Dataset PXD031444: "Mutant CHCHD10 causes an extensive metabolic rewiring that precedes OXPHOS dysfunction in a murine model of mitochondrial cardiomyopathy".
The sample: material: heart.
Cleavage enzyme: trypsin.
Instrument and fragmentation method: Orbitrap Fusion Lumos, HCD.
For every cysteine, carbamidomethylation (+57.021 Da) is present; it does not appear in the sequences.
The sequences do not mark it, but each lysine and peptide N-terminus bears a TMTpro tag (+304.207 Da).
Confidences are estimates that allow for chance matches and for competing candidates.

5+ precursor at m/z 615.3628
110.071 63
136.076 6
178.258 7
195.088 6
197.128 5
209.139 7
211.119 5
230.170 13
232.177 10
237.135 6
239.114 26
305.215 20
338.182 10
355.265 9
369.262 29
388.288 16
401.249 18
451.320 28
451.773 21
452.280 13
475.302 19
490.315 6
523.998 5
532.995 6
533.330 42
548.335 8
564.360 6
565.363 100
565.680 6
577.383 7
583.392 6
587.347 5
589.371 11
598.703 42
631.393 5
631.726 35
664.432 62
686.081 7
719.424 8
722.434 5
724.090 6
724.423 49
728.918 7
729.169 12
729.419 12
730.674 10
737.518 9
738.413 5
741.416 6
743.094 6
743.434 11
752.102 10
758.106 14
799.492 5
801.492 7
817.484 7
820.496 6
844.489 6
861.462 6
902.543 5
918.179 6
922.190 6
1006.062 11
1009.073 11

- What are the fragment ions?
  110.071: imm. H
136.076: imm. Y
197.128: int(PV)
209.139: int(HV-CO)
211.119: int(TH-CO)
237.135: int(HV)
239.114: int(TH)
305.215: intact tag
338.182: int(THV)
369.262: b1^2+
401.249: y4^2+
451.320: y1
451.773: y5^2+
475.302: b3^2+
490.315: b5^3+
533.330: b6^3+
548.335: y2-NH3
565.363: y2
565.680: b7^3+
598.703: b8^3+
631.726: b9^3+
664.432: y3
686.081: b10^3+
724.423: b11^3+
737.518: b1
738.413: y10^2+
758.106: b12^3+
799.492: b6^2+
801.492: y4
861.462: int(PDSKE)
902.543: y5

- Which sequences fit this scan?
  KPDSKEPVVYDTHVNK
Confidence: 99%
Not ruled out: none found